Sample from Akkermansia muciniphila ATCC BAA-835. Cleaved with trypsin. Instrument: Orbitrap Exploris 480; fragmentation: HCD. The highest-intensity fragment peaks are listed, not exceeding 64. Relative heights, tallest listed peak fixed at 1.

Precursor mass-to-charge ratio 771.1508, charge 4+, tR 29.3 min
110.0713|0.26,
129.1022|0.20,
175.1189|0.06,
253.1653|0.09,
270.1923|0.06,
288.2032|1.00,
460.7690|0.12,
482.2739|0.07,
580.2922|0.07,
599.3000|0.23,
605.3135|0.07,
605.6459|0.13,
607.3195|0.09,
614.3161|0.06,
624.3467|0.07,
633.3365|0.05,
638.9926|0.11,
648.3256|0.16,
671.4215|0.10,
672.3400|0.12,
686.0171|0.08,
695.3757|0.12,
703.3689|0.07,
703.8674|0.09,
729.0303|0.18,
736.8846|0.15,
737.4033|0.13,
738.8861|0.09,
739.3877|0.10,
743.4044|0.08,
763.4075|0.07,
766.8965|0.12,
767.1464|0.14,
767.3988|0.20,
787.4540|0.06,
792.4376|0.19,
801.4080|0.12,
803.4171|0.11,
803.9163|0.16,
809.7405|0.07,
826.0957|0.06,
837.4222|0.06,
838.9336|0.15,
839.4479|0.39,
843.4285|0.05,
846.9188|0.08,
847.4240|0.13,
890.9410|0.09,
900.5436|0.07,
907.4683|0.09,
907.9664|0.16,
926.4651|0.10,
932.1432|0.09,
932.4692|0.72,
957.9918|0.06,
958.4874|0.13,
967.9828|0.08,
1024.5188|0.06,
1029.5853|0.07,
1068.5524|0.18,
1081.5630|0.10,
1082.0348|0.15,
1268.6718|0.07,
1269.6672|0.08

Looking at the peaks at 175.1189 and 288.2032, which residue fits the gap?
The residue matching the gap of 113.0843 is leucine or isoleucine (L/I), residue mass 113.0841.

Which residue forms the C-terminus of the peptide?
Arginine, R.

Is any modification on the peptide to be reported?
No, none.

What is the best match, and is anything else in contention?
LRPDAAICIDVTHATDSPGLDKGKFGDIR
Conf.: near certain
Other candidates: nothing close

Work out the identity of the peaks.
imm(H) = 110.0713; y1 = 175.1189; b2-17 = 253.1653; b2 = 270.1923; y2 = 288.2032; y8(2+) = 460.7690; b4 = 482.2739; y17(3+) = 605.3135; y17(3+) M+1 = 605.6459; y5 = 607.3195; b6 = 624.3467; y18(3+) = 638.9926; y13(2+) = 695.3757; b13(2+) = 703.3689; b13(2+) M+1 = 703.8674; b14(2+) = 738.8861; b14(2+) M+1 = 739.3877; prec-17(4+) = 766.8965; prec-17(4+) M+1 = 767.1464; prec-17(4+) M+2 = 767.3988; y7 = 792.4376; y15(2+) = 803.4171; y15(2+) M+1 = 803.9163; y16(2+) = 838.9336; b16(2+) = 846.9188; b16(2+) M+1 = 847.4240; y17(2+) = 907.4683; y17(2+) M+1 = 907.9664; b27(3+) = 932.1432; y18(2+) = 957.9918; y18(2+) M+1 = 958.4874; b10 = 1068.5524; b12 = 1268.6718; b12 M+1 = 1269.6672

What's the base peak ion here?
The peak at m/z 288.2032 is the ion y2, which here means the last 2 residues (IR), charge 1+.

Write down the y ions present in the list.
y1, y2, y5, y7, y8, y13, y15, y16, y17 and y18.

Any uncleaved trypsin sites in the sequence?
The count is 2, after K22 and K24.